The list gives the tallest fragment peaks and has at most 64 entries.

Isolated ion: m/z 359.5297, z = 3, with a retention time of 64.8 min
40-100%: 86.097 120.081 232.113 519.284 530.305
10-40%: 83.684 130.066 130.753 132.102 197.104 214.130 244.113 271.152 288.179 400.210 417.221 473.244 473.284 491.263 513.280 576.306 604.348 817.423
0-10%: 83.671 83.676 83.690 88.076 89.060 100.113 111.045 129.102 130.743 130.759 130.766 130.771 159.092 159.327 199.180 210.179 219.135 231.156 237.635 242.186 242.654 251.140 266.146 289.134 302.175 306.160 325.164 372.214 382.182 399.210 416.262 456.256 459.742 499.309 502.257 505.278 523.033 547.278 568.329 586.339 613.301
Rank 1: GRWFGGRQI
Confidence: 99%
Formula: C49H73N17O11
Precursor error: -0.3 ppm
Matched intensity: 56%
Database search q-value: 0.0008
Organism: Homo sapiens
Precursor neutral mass: 1075.567 Da
Order not shown by the fragments: G1-R2
Marked peaks:
ion	m/z
y5	530.305
a4	519.284
imm. L/I	86.097
imm. F	120.081
b2	214.130
y4	473.284
b7	817.423
b8++	473.244
b2-NH3	197.104
y5-NH3	513.280
int(GGR)	271.152
y1	132.102
b3	400.210
a3	372.214
y4-NH3	456.256
imm. W	159.092
b4	547.278
int(GGRQ)	399.210
y3	416.262

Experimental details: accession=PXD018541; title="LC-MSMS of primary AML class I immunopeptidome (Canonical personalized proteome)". The sample was prepared from Homo sapiens. The spectra come from peptides that were not subjected to protease digestion. Instrument used: Q Exactive HF.